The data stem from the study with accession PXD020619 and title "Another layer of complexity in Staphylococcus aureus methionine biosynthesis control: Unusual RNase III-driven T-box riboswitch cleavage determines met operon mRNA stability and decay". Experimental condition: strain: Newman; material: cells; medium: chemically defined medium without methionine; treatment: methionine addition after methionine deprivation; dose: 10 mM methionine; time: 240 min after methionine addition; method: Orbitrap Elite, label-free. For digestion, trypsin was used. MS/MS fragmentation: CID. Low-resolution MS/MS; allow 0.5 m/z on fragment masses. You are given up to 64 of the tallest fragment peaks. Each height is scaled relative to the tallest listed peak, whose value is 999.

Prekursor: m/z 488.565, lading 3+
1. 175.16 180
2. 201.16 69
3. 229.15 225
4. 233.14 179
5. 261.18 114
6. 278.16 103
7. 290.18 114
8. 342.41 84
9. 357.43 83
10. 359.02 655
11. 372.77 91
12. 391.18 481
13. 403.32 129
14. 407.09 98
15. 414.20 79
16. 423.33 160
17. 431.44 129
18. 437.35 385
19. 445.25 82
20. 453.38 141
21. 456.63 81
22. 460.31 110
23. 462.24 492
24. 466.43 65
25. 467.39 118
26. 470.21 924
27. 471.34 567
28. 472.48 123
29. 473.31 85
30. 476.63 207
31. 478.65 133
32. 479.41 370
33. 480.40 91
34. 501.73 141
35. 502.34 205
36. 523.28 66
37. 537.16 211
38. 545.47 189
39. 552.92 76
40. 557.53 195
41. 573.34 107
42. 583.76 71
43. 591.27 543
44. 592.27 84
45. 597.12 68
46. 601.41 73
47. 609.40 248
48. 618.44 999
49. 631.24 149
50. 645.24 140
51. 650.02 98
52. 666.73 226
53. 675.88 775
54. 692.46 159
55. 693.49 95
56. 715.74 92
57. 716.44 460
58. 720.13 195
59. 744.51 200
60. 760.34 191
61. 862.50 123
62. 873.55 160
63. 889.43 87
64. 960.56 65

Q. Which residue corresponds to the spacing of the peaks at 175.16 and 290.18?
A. The distance between the peaks is 115.02, which fits the residue mass of aspartate (D), 115.03.

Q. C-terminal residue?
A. Residue: arginine (R).

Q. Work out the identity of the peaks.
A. 175.16 y1+; 201.16 a2+; 229.15 b2+; 290.18 y2+; 372.77 b6++; 391.18 y3+; 437.35 b7++; 462.24 y4+; 501.73 b8++; 552.92 y9++; 591.27 y5+; 592.27 y5+ isotope; 618.44 y10++; 631.24 b5+; 645.24 b11++; 675.88 y11++; 744.51 b6+; 873.55 b7+

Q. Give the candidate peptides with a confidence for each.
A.
1) IDMRDIEEATDR: 0.99

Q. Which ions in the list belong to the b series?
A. b2, b5, b6, b7, b8 and b11.